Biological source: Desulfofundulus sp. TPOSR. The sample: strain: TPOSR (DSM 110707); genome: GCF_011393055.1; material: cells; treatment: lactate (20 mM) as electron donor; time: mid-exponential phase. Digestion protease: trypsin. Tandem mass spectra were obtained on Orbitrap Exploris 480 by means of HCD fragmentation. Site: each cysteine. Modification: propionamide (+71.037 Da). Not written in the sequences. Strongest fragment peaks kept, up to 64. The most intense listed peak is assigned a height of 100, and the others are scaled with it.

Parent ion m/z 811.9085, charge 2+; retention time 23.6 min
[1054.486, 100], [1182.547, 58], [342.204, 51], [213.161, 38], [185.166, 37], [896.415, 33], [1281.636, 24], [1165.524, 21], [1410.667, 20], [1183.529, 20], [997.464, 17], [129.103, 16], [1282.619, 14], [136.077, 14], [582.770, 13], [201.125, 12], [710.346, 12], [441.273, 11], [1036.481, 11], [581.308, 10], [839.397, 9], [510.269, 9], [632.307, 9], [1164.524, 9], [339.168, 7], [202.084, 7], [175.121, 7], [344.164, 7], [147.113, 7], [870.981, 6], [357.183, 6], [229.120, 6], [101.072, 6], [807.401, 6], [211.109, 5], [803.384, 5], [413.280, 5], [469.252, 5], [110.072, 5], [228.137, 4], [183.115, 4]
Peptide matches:
#1 LVEVQGTGEEASFTR, very strong, 99%
Calculated mass: 1621.7948 Da; Share of listed intensity explained: 76%; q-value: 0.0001; Precursor neutral mass: 1621.802 Da; Stretches of unproven order: L1-V2, S12-T14
Fragment ions: immonium Q = 101.072, y1 = 175.121, a2 = 185.166, int(VE-28) = 201.125, int(VE-18) = 211.109, b2 = 213.161, int(VQ) = 228.137, int(VE) = 229.120, b3 = 342.204, a4 = 413.280, b4 = 441.273, y4 = 510.269, y5 = 581.308, y11-18(2+) = 582.770, y12-18(2+) = 632.307, y6 = 710.346, y7 = 839.397, y8 = 896.415, y9 = 997.464, y10-18 = 1036.481, y10 = 1054.486, y11-17 = 1165.524, y11 = 1182.547, y13 = 1410.667